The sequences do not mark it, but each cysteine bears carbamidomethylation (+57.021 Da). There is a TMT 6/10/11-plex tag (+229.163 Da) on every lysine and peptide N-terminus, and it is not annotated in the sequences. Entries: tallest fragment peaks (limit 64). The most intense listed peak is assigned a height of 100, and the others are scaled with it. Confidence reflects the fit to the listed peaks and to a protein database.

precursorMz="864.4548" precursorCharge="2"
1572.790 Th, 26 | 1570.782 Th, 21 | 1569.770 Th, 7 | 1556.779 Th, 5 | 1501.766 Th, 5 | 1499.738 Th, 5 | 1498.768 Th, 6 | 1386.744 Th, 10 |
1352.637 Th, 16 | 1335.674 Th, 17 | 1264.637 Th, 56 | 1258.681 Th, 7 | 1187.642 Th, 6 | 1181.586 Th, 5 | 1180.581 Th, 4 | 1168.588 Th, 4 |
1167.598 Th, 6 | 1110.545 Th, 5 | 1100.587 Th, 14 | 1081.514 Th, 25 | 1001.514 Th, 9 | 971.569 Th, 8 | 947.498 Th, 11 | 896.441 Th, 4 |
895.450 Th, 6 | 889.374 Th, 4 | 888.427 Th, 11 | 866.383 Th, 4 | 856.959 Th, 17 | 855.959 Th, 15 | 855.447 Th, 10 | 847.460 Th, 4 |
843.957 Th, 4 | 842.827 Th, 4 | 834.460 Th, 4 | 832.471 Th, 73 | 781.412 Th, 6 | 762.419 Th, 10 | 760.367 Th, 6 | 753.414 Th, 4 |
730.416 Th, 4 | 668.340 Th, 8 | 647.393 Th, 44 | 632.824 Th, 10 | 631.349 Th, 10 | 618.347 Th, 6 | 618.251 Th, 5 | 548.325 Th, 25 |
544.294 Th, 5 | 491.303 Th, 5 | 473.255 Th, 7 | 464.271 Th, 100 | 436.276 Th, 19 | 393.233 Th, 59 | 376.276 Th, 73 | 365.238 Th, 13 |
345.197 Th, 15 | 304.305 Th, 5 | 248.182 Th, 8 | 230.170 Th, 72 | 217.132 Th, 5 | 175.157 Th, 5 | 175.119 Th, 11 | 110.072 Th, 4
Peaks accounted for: 376.276 = y1, 491.303 = y2, 548.325 = y3, 647.393 = y4, 762.419 = y5, 947.498 = y7, 1264.637 = y10, 632.824 = y10^2+, 1335.674 = y11, 668.340 = y11^2+, 393.233 = b1, 464.271 = b2, 618.347 = b4, 781.412 = b5, 895.450 = b6, 1081.514 = b8, 1180.581 = b9, 1352.637 = b11, 365.238 = a1, 436.276 = a2, 753.414 = a5, 855.447 = parent-18^2+, 618.251 = int(PGYNAD), 230.170 = tag ion, 1181.586 = b9 isotope
ID: YAPGYNADVGDK, probability 0.99
Chemical formula: C72[13C]8H120N16[15N]2O24
Calculated mass: 1726.8932 Da
Precursor error: +1.1 ppm
Explained intensity: 62%
Bonds covered: 10 of 11
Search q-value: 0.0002
Residues the ladder does not order: P3-G4

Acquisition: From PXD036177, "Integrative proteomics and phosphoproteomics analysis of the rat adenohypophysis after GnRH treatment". Material from Rattus norvegicus was analysed. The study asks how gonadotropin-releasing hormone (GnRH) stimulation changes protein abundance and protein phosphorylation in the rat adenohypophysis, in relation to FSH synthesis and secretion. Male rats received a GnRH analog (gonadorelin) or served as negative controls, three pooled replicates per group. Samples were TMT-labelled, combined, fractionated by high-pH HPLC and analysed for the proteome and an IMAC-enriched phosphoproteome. Experimental condition: material: adenohypophysis; multiplexed conditions: negative control and GnRH (gonadorelin) treated. Proteolysis was carried out with trypsin. Fragmentation by HCD; spectra measured on Q Exactive HF.